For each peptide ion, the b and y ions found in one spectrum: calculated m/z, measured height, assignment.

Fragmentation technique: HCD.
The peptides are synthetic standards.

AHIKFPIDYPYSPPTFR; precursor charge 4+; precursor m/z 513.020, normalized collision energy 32
175.119, 60 (y_1)
209.103, 210 (b_2)
260.648, 90 (y_4^2)
309.174, 529 (y_5^2)
322.187, 110 (y_2)
347.705, 20 (b_6^2)
352.690, 10 (y_6^2)
404.247, 30 (b_7^2)
423.235, 100 (y_3)
450.282, 10 (b_4)
461.761, 60 (b_8^2)
478.247, 10 (b_12^3)
520.288, 999 (y_4)
543.293, 330 (b_9^2)
591.819, 150 (b_10^2)
597.351, 40 (b_5)
617.341, 450 (y_5)
673.351, 30 (b_11^2)
694.404, 20 (b_6)
704.373, 140 (y_6)
716.867, 10 (b_12^2)
765.393, 10 (b_13^2)
807.488, 20 (b_7)
922.515, 40 (b_8)
1085.578, 100 (b_9)

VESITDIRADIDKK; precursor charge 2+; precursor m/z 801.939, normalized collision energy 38
147.113, 749 (y_1)
229.118, 999 (b_2)
275.208, 739 (y_2)
316.150, 589 (b_3)
390.235, 90 (y_3)
479.788, 60 (y_8^2)
503.319, 70 (y_4)
530.282, 50 (b_5)
689.383, 70 (y_6)
845.484, 50 (y_7)
958.568, 589 (y_8)
1073.595, 90 (y_9)
1100.558, 749 (b_10)
1174.643, 250 (y_10)
1328.669, 470 (b_12)
1374.759, 230 (y_12)

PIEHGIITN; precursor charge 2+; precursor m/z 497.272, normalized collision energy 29
133.061, 999 (y_1)
234.108, 839 (y_2)
324.179, 220 (b_6^2)
380.721, 120 (b_7^2)
431.245, 100 (b_8^2)
477.246, 60 (b_4)
534.267, 350 (b_5)
647.351, 869 (b_6)
760.435, 589 (b_7)
861.483, 90 (b_8)

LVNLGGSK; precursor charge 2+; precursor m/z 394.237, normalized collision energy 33
147.113, 270 (y_1)
213.160, 200 (b_2)
234.145, 160 (y_2)
291.166, 210 (y_3)
327.203, 80 (b_3)
348.188, 729 (y_4)
461.272, 370 (y_5)
575.315, 999 (y_6)
674.383, 340 (y_7)

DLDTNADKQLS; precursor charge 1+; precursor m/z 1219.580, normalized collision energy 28
229.118, 40 (b_2)
344.145, 80 (b_3)
347.193, 30 (y_3)
445.193, 120 (b_4)
475.287, 390 (y_4)
559.236, 100 (b_5)
590.314, 220 (y_5)
630.273, 350 (b_6)
661.352, 110 (y_6)
745.300, 230 (b_7)
775.394, 110 (y_7)
873.395, 200 (b_8)
876.442, 190 (y_8)
991.469, 70 (y_9)
1001.453, 999 (b_9)
1104.553, 90 (y_10)
1114.537, 859 (b_10)

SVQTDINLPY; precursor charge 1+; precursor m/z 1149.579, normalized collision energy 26
279.134, 140 (y_2)
315.166, 70 (b_3)
392.218, 30 (y_3)
416.214, 40 (b_4)
531.241, 190 (b_5)
644.325, 180 (b_6)
758.368, 280 (b_7)
835.420, 50 (y_7)
871.452, 999 (b_8)
968.505, 20 (b_9)

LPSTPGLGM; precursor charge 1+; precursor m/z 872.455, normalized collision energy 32
150.058, 40 (y_1)
211.144, 50 (b_2)
320.164, 50 (y_3)
377.185, 30 (y_4)
399.224, 80 (b_4)
474.238, 999 (y_5)
553.298, 70 (b_6)
575.286, 110 (y_6)
666.382, 40 (b_7)
759.371, 80 (y_8)

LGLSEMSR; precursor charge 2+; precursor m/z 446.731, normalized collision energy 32
171.113, 190 (b_2)
175.119, 170 (y_1)
262.151, 40 (y_2)
284.197, 30 (b_3)
361.679, 20 (y_6^2)
371.229, 10 (b_4)
393.191, 200 (y_3)
522.234, 240 (y_4)
609.266, 999 (y_5)
722.350, 300 (y_6)
779.372, 929 (y_7)

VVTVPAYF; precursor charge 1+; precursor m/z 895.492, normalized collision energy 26
199.144, 40 (b_2)
300.192, 130 (b_3)
329.150, 160 (y_2)
399.260, 60 (b_4)
400.187, 10 (y_3)
497.239, 999 (y_4)
567.350, 20 (b_6)
596.308, 50 (y_5)
697.356, 10 (y_6)
730.413, 20 (b_7)